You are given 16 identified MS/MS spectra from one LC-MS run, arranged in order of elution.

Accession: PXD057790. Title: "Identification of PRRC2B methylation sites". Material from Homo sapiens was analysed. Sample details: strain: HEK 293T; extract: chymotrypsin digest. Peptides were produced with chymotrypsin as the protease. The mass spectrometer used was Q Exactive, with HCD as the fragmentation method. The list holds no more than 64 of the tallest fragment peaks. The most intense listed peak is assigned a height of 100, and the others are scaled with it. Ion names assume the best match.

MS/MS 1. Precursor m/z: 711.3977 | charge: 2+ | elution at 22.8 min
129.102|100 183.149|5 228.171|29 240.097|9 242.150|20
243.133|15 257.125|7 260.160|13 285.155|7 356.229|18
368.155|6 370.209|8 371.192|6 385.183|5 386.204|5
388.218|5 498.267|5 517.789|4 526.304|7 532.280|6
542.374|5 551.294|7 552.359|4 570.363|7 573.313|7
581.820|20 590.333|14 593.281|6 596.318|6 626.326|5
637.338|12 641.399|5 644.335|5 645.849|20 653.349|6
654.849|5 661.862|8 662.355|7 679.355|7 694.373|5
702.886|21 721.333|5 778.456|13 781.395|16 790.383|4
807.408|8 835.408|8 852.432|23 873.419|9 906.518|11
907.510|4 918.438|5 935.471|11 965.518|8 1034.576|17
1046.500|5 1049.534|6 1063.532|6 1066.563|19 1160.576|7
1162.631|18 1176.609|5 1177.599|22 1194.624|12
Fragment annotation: 260.160 y2 +QL; 388.218 y3 +Q; 644.335 y5 +QQ; 781.395 y6 +H; 852.432 y7 +A; 965.518 y8 +I; 1066.563 y9 +T; 1194.624 y10 +Q; 661.862 y11(2+) +K; 228.171 b2 +VK; 356.229 b3 +Q; 570.363 b5 +TI; 641.399 b6 +A; 778.456 b7 +H; 906.518 b8 +Q; 1034.576 b9 +Q; 517.789 b9(2+); 1162.631 b10 +Q; 581.820 b10(2+); 645.849 b11(2+) +Q; 242.150 y2-H2O; 243.133 y2-NH3; 370.209 y3-H2O; 371.192 y3-NH3; 498.267 y4-H2O; 835.408 y7-NH3; 1049.534 y9-NH3; 1176.609 y10-H2O; 1177.599 y10-NH3; 653.349 y11-NH3(2+); 637.338 b11-NH3(2+); 702.886 prec-NH3(2+); 257.125 internal QQ; 385.183 internal QQQ
Putative peptide: VKQTIAHQQQQL
Conf.: high
Close rivals: n/a
Protein's organism: Homo sapiens

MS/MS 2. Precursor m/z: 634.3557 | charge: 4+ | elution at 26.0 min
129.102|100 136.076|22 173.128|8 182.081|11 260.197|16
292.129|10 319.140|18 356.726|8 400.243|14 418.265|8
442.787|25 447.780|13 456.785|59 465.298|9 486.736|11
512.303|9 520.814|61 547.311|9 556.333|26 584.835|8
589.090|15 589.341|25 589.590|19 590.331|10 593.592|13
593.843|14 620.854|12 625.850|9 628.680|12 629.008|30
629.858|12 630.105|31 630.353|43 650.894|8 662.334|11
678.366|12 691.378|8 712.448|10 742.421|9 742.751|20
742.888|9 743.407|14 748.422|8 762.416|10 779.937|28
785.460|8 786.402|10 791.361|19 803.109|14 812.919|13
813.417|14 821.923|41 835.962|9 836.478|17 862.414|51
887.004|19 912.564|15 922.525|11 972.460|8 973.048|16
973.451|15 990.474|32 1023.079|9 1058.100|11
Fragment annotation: 182.081 y1 +Y; 319.140 y2 +H; 650.894 y10(2+); 779.937 y12(2+) +EE; 836.478 y13(2+) +L; 887.004 y14(2+) +T; 922.525 y15(2+) +A; 973.048 y16(2+) +T; 1058.100 y18(2+) +AV; 748.422 y19(3+) +Q; 590.331 b5; 691.378 b6 +T; 762.416 b7 +A; 742.421 y6-NH3; 629.858 prec-H2O(4+); 630.105 prec-NH3(4+); 136.076 immonium Y; 630.353 prec-NH3(4+) iso1
Putative peptide: KYQAVTATLEEKRKEKAKIHY
Conf.: high
Close rivals: n/a
Looks chimeric with: KRKAVESIQAEDESAKL (3+), giving 260.197 y2; 418.265 y4; 547.311 y5; 662.334 y6; 712.448 b6; 862.414 y8; 912.564 b8; 990.474 y9

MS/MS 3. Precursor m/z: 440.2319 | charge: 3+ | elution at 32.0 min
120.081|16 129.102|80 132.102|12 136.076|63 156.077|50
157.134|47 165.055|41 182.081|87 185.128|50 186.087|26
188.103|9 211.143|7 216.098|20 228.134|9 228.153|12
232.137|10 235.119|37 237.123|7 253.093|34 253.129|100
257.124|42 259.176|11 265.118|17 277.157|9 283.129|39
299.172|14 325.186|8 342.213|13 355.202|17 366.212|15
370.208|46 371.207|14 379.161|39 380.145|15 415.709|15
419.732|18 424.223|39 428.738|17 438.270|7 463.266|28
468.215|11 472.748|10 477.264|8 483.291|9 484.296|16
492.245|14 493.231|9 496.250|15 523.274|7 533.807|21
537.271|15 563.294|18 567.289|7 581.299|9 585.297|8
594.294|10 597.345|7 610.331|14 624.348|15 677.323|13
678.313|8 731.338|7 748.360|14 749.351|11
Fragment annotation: 132.102 y1 +L; 749.351 y6; 567.289 y9(2+) +IDR; 424.223 b7(2+); 472.748 b8(2+) +P; 537.271 b9(2+) +E; 594.294 b10(2+) +N; 228.134 y2-H2O; 731.338 y6-H2O; 277.157 b5-NH3(2+); 415.709 b7-NH3(2+); 585.297 b10-H2O(2+); 136.076 immonium Y
Putative peptide: KGIDRYNPENL
Conf.: fairly high
Close rivals: n/a
Protein's organism: Homo sapiens

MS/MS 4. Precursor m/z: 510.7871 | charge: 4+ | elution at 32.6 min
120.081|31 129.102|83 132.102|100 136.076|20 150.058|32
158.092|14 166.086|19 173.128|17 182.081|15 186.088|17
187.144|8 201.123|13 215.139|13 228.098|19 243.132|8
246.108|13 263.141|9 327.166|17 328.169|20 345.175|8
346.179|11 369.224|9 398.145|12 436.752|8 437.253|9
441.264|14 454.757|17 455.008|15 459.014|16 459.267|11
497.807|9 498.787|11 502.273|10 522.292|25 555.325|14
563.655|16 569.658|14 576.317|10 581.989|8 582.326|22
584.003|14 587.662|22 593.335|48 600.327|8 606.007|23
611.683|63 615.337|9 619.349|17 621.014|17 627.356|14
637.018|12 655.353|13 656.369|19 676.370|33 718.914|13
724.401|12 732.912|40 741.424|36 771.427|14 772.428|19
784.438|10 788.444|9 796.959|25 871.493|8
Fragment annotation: 132.102 y1 +L; 263.141 y2 +M; 576.317 y5 +KNA; 243.132 b2 +LE; 656.369 b5 +KRE; 441.264 b7(2+) +PK; 497.807 b8(2+) +L; 619.349 b10(2+) +NE; 676.370 b11(2+) +N; 732.912 b12(2+) +I; 796.959 b13(2+) +K; 569.658 b14(3+) +N; 593.335 b15(3+) +A; 637.018 b16(3+) +M; 724.401 b12-NH3(2+); 788.444 b13-NH3(2+); 215.139 a2; 582.326 internal PKLNE
Putative peptide: LEKREPKLNENIKNAML
Conf.: high
Close rivals: n/a
Protein's organism: Homo sapiens

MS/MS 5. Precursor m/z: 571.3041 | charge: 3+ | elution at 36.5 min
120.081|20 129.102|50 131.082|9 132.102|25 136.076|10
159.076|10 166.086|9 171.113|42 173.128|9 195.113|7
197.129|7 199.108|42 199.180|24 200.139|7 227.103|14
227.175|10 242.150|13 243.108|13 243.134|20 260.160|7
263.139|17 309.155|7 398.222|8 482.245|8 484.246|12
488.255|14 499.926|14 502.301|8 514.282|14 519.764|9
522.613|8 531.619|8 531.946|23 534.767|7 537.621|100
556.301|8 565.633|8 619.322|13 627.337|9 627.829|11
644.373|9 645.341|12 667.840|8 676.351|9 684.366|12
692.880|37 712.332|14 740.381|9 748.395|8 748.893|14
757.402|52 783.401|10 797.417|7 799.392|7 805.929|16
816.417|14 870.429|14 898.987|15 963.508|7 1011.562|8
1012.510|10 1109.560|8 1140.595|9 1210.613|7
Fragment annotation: 132.102 y1 +L; 260.160 y2 +Q; 502.301 y4 +KN; 644.373 y6 +AA; 816.417 y8 +GD; 692.880 y13(2+); 757.402 y14(2+) +E; 805.929 y15(2+) +P; 537.621 y15(3+); 199.108 b2 +TP; 783.401 b7; 534.767 b10(2+) +IGD; 1210.613 b12 +AA; 242.150 y2-H2O; 243.134 y2-NH3; 799.392 y8-NH3; 684.366 y13-NH3(2+); 748.395 y14-H2O(2+); 748.893 y14-NH3(2+); 797.417 y15-NH3(2+); 171.113 a2; 565.633 prec-NH3(3+)
Putative peptide: TPEGERLIGDAAKNQL
Conf.: high
Close rivals: n/a
Protein's organism: Homo sapiens

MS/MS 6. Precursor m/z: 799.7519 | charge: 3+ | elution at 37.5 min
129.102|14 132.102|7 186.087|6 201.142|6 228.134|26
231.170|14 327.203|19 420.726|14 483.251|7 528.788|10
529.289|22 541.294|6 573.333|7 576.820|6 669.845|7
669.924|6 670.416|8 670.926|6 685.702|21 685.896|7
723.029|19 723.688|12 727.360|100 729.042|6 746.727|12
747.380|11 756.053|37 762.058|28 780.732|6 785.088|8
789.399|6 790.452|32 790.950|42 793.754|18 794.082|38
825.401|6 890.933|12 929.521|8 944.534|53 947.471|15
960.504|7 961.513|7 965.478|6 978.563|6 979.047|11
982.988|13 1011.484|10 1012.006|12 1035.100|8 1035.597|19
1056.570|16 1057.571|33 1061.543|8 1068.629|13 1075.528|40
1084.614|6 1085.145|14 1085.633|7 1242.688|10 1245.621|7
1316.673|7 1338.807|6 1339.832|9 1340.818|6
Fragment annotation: 132.102 y1 +L; 231.170 y2 +V; 944.534 y9; 1245.621 y12 +GED; 1316.673 y13 +A; 685.702 y20(3+); 420.726 b7(2+); 541.294 b10(2+) +AAV; 576.820 b11(2+) +A; 669.845 b13(2+) +GE; 727.360 b14(2+) +D; 965.478 b9-NH3; 483.251 b9-NH3(2+); 825.401 b16-NH3(2+); 890.933 b17-NH3(2+); 947.471 b18-NH3(2+); 982.988 b19-NH3(2+); 1075.528 b21-NH3(2+); 793.754 prec-H2O(3+); 794.082 prec-NH3(3+); 228.134 internal VAG
Putative peptide: VNERNARAAVAGEDGRMIAGQVL
Conf.: fairly high
Close rivals: n/a
Protein's organism: Homo sapiens

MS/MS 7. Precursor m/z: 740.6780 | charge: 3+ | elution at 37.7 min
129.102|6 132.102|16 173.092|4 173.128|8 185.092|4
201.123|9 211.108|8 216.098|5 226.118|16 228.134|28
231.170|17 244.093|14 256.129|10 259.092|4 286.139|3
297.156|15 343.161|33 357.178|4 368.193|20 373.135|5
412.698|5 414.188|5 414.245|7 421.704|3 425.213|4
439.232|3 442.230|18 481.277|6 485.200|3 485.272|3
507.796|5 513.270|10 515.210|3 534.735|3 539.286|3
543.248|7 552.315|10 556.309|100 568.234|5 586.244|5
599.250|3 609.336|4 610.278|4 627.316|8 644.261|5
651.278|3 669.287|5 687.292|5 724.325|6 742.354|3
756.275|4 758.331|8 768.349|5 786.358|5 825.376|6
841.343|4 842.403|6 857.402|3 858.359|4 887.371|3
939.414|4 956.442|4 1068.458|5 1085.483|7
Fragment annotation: 132.102 y1 +L; 231.170 y2 +V; 228.134 b2 +VQ; 343.161 b3 +D; 442.230 b4 +V; 513.270 b5 +A; 627.316 b6 +N; 842.403 b8 +NT; 956.442 b9 +N; 1085.483 b10 +E; 211.108 b2-NH3; 610.278 b6-NH3; 724.325 b7-NH3; 825.376 b8-NH3; 939.414 b9-NH3; 1068.458 b10-NH3; 485.272 a5; 244.093 internal AGD; 286.139 internal DVA; 373.135 internal NEE
Putative peptide: VQDVANNTNEEAGDGTTTATVL
Conf.: fairly high
Close rivals: n/a
Protein's organism: Homo sapiens

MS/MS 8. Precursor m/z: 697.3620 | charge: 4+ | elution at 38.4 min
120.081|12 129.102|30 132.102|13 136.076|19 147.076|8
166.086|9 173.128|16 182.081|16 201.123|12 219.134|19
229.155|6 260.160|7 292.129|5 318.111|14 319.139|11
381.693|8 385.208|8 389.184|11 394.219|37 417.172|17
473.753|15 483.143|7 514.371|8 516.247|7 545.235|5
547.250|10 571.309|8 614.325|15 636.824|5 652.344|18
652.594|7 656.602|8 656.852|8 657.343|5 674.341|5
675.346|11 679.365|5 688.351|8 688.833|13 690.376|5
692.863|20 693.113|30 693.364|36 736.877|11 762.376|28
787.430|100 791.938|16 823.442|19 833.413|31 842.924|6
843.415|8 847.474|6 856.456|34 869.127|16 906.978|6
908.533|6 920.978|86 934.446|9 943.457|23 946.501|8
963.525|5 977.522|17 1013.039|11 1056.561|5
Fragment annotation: 182.081 y1 +Y; 319.139 y2 +H; 547.250 y4 +LD; 675.346 y5 +K; 762.376 y6 +S; 381.693 y6(2+); 833.413 y7 +A; 946.501 y8 +L; 473.753 y8(2+); 201.123 b2 +SL; 791.938 b14(2+); 856.456 b15(2+) +E; 571.309 b15(3+); 920.978 b16(2+) +E; 614.325 b16(3+); 977.522 b17(2+) +L; 1013.039 b18(2+) +A; 1056.561 b19(2+) +S; 823.442 b22(3+) +KLD; 869.127 b23(3+) +H; 173.128 a2; 692.863 prec-H2O(4+); 693.113 prec-NH3(4+); 136.076 immonium Y; 693.364 prec-NH3(4+) iso1
Putative peptide: SLINVRKRNVESGEEELASKLDHY
Conf.: fairly high
Close rivals: n/a
Protein's organism: Homo sapiens

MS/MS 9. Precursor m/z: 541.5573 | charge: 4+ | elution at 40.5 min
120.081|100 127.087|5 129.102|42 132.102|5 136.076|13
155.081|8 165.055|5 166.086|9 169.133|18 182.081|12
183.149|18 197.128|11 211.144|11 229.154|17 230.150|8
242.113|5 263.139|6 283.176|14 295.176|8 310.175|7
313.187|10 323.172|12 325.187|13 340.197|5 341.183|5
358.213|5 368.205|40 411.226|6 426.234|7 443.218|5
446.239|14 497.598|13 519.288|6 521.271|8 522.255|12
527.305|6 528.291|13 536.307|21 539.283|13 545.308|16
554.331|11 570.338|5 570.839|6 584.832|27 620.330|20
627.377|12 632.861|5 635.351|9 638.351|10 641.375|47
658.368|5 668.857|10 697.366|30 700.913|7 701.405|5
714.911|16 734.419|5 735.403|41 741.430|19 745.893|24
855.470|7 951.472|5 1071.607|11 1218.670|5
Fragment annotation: 182.081 y1 +Y; 310.175 y2 +K; 411.226 y3 +T; 539.283 y4 +Q; 638.351 y5 +V; 735.403 y6 +P; 368.205 y6(2+); 230.150 b2 +KT; 1071.607 b9; 536.307 b9(2+); 584.832 b10(2+) +P; 641.375 b11(2+) +L; 714.911 b12(2+) +F; 521.271 y4-H2O; 522.255 y4-NH3; 527.305 b9-H2O(2+); 632.861 b11-NH3(2+); 169.133 internal PV-CO; 183.149 internal IP-CO; 197.128 internal PV; 211.144 internal IP; 325.187 internal PVQ; 358.213 internal PLF; 426.234 internal PVQT; 554.331 internal PLFPV; 120.081 immonium F; 136.076 immonium Y
Putative peptide: KTLKKDEDIPLFPVQTKY
Conf.: high
Close rivals: n/a
Protein's organism: Homo sapiens

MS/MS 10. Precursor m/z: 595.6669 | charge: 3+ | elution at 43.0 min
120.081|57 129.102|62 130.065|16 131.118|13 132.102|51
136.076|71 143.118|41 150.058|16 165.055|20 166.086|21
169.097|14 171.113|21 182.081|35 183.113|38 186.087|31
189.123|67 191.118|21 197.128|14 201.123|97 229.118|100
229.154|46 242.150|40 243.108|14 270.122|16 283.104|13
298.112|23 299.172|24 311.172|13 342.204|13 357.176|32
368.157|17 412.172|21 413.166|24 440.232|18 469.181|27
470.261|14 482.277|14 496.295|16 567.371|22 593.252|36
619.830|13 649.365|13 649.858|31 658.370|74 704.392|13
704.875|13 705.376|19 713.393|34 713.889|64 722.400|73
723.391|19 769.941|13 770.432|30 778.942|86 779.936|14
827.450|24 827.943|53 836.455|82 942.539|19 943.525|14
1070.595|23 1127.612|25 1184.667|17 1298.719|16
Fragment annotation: 132.102 y1 +L; 189.123 y2 +G; 658.370 y13(2+); 722.400 y14(2+) +Q; 778.942 y15(2+) +I; 836.455 y16(2+) +D; 229.118 b2 +LD; 342.204 b3 +I; 470.261 b4 +Q; 649.858 b12(2+); 827.450 b16(2+); 171.113 y2-H2O; 299.172 y3-H2O; 357.176 y4-NH3; 649.365 y13-H2O(2+); 713.393 y14-H2O(2+); 713.889 y14-NH3(2+); 769.941 y15-H2O(2+); 770.432 y15-NH3(2+); 827.943 y16-NH3(2+); 201.123 a2; 186.087 internal GQ; 242.150 internal IQ; 243.108 internal GQG
Putative peptide: LDIQSSGRAKELLGQGL
Conf.: fairly high
Close rivals: n/a

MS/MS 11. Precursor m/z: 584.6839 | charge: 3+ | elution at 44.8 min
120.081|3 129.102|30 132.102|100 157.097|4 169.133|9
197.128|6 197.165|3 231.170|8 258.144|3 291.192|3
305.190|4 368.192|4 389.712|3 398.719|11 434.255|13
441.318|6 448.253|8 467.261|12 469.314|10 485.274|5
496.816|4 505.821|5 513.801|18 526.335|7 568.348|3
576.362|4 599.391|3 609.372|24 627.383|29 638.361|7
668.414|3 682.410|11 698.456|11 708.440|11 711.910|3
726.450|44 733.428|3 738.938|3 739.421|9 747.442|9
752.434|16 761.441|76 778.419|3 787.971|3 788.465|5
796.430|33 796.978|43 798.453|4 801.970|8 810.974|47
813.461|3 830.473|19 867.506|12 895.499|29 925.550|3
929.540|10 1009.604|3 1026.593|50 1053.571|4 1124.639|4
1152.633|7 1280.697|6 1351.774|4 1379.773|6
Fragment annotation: 132.102 y1 +L; 231.170 y2 +V; 830.473 y8; 929.540 y9 +V; 1026.593 y10 +P; 513.801 y10(2+); 469.314 b5; 526.335 b6 +G; 627.383 b7 +T; 726.450 b8 +V; 568.348 b12(2+); 682.410 b14(2+) +VE; 761.441 b16(2+) +TG; 810.974 b17(2+) +V; 609.372 b7-H2O; 305.190 b7-H2O(2+); 708.440 b8-H2O; 752.434 b16-H2O(2+); 801.970 b17-H2O(2+); 441.318 a5; 599.391 a7; 698.456 a8; 129.102 internal VG-CO; 157.097 internal VG; 169.133 internal VP-CO; 197.128 internal VP; 258.144 internal GTV; 638.361 internal PVGRVE
Putative peptide: KIGGIGTVPVGRVETGVL
Conf.: high
Close rivals: n/a

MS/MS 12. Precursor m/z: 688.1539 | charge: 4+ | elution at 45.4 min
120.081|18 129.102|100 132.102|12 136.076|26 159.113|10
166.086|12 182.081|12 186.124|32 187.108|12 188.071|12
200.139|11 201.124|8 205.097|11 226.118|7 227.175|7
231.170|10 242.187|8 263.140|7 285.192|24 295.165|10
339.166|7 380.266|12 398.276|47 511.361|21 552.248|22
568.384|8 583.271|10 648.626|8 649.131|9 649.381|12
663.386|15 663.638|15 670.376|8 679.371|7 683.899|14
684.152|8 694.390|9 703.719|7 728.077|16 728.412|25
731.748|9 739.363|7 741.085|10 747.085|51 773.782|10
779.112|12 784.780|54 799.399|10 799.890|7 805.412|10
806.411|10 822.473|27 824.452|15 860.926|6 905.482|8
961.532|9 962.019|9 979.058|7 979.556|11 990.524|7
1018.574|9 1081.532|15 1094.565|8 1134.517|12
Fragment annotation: 132.102 y1 +L; 231.170 y2 +V; 979.058 y18(2+); 728.077 y20(3+) +PQ; 747.085 y21(3+) +G; 784.780 y22(3+) +L; 822.473 y23(3+) +I; 649.131 y24(4+) +K; 663.386 y25(4+) +G; 285.192 b3 +VGK; 398.276 b4 +I; 511.361 b5 +L; 568.384 b6 +G; 773.782 b22(3+); 380.266 b4-H2O; 129.102 a2; 683.899 prec-NH3(4+); 159.113 internal SV-CO; 186.124 internal GK; 187.108 internal SV; 200.139 internal AK; 201.124 internal IS; 226.118 internal PQ; 227.175 internal IL; 242.187 internal KI; 649.381 y24(4+) iso1; 663.638 y25(4+) iso1; 684.152 prec-NH3(4+) iso1; 728.412 y20(3+) iso1; 979.556 y18(2+) iso1
Putative peptide: VGKILGPQGNTIKRLQEETGAKISVL
Conf.: fairly high
Close rivals: n/a
Protein's organism: Homo sapiens

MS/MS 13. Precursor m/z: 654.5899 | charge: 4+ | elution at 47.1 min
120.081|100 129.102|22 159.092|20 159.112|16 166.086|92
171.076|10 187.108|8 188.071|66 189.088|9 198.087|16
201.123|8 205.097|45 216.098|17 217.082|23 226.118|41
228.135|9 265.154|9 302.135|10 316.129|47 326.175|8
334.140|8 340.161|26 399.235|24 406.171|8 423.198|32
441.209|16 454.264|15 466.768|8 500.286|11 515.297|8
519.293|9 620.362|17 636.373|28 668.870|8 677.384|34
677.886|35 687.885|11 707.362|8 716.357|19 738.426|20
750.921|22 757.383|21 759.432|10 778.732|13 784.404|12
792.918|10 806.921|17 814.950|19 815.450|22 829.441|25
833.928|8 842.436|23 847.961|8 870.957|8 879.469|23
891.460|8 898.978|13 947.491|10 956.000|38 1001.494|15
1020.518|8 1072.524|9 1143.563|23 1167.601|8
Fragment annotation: 166.086 y1 +F; 265.154 y2 +V; 217.082 b2 +TD; 716.357 b6; 829.441 b7 +I; 1001.494 b9 +GD; 1072.524 b10 +A; 1143.563 b11 +A; 757.383 b14(2+) +KNQ; 806.921 b15(2+) +V; 842.436 b16(2+) +A; 898.978 b17(2+) +L; 956.000 b18(2+) +N; 784.404 b22(3+); 833.928 b16-NH3(2+); 947.491 b18-NH3(2+); 189.088 a2; 340.161 internal NPQ; 399.235 internal ERL; 441.209 internal PQNT; 500.286 internal TERL; 120.081 immonium F
Putative peptide: TDTERLIGDAAKNQVALNPQNTVF
Conf.: high
Close rivals: n/a
Protein's organism: Homo sapiens

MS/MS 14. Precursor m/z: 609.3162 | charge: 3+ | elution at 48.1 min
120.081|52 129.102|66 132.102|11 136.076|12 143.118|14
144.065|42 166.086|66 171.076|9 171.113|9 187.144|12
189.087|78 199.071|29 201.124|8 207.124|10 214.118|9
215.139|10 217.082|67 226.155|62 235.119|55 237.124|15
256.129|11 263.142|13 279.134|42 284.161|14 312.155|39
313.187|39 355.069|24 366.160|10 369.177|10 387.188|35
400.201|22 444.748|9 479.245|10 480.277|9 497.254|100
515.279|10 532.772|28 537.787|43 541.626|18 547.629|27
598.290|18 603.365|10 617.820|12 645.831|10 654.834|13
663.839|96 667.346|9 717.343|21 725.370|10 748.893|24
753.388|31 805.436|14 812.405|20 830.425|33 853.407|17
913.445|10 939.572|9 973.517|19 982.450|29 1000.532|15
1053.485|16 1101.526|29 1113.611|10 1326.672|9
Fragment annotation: 132.102 y1 +L; 263.142 y2 +M; 400.201 y3 +H; 497.254 y4 +P; 725.370 y6 +DI; 812.405 y7 +S; 913.445 y8 +T; 1101.526 y10 +ST; 1326.672 y12 +PK; 663.839 y12(2+); 748.893 y14(2+) +GI; 805.436 y15(2+) +L; 217.082 b2 +DT; 387.188 b4 +LG; 479.245 y4-H2O; 654.834 y12-H2O(2+); 199.071 b2-H2O; 312.155 b3-H2O; 369.177 b4-H2O; 189.087 a2; 313.187 internal PKS; 366.160 internal PHM; 515.279 internal PKSTT
Putative peptide: DTLGIPKSTTSDIPHML
Conf.: high
Close rivals: n/a
Protein's organism: Homo sapiens
Looks chimeric with: KLDYFGEEAF (2+), giving 166.086 y1; 237.124 y2; 667.346 b5; 853.407 b7; 982.450 b8; 1053.485 b9

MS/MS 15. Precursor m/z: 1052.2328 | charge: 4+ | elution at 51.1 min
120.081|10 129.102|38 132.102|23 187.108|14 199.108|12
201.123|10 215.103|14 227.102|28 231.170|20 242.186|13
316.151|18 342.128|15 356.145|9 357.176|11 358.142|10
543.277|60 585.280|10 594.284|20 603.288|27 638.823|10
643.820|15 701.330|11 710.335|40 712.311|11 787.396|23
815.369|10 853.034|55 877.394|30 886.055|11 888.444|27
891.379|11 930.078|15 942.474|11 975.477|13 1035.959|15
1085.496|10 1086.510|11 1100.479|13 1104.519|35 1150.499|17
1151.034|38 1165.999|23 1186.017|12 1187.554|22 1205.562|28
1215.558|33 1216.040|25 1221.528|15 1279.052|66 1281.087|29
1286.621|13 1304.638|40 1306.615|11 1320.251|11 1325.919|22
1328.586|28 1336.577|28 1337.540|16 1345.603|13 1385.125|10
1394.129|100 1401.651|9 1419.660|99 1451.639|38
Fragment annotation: 132.102 y1 +L; 231.170 y2 +V; 942.474 y9; 1151.034 y22(2+); 1215.558 y23(2+) +E; 1281.087 y24(2+) +M; 1345.603 y25(2+) +E; 1394.129 y26(2+) +P; 1451.639 y27(2+) +D; 242.186 b2 +LK; 543.277 b5 +GED; 787.396 b7 +PF; 888.444 b8 +T; 975.477 b9 +S; 1104.519 b10 +E; 1205.562 b11 +T; 603.288 b11(2+); 1304.638 b12 +V; 1419.660 b13 +D; 710.335 b13(2+); 1325.919 b37(3+); 1385.125 y26-H2O(2+); 1086.510 b10-H2O; 1187.554 b11-H2O; 594.284 b11-H2O(2+); 1286.621 b12-H2O; 643.820 b12-H2O(2+); 1401.651 b13-H2O; 701.330 b13-H2O(2+); 187.108 internal VD-CO; 199.108 internal TP; 201.123 internal TV; 215.103 internal VD; 227.102 internal PE; 316.151 internal TVD; 342.128 internal EDP; 356.145 internal PEE; 357.176 internal LGGE; 358.142 internal PEM; 120.081 immonium F
Putative peptide: LKGEDPFTSETVDPEMEGDDNLGGEDKKETPEEVAADVL
Conf.: fairly high
Close rivals: n/a
Protein's organism: Homo sapiens

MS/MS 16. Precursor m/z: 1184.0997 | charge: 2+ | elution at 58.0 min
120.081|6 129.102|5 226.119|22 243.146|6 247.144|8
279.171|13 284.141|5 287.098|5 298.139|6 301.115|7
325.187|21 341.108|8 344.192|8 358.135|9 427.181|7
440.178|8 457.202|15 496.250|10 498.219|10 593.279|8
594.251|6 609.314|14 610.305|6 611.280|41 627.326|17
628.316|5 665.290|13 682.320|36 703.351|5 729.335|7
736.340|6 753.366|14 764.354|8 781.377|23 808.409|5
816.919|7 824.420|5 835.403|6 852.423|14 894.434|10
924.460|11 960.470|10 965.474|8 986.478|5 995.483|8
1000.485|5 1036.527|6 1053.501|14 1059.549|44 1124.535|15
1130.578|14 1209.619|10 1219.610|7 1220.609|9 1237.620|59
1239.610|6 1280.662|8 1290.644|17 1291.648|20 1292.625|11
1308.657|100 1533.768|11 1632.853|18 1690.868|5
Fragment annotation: 279.171 y2 +FL; 1059.549 y10; 1130.578 y11 +A; 243.146 b2 +KN; 344.192 b3 +T; 627.326 b5 +PW; 924.460 b8 +PEA; 1053.501 b9 +E; 1124.535 b10 +A; 1237.620 b11 +I; 1308.657 b12 +A; 703.351 b13(2+) +P; 1533.768 b14 +Q; 1632.853 b15 +V; 816.919 b15(2+); 995.483 b19(2+); 226.119 b2-NH3; 609.314 b5-H2O; 610.305 b5-NH3; 835.403 b7-H2O; 1219.610 b11-H2O; 1220.609 b11-NH3; 1290.644 b12-H2O; 1291.648 b12-NH3; 808.409 b15-NH3(2+); 986.478 b19-H2O(2+); 1209.619 a11; 1280.662 a12; 247.144 internal VF; 284.141 internal PW; 287.098 internal GND; 298.139 internal PEA; 301.115 internal NDA; 325.187 internal PQV; 358.135 internal GNDA; 427.181 internal PEAE; 496.250 internal PQVGN; 498.219 internal PEAEA; 611.280 internal PQVGND; 120.081 immonium F
Putative peptide: KNTPWPEAEAIAPQVGNDAVFL
Conf.: high
Close rivals: n/a
Protein's organism: Homo sapiens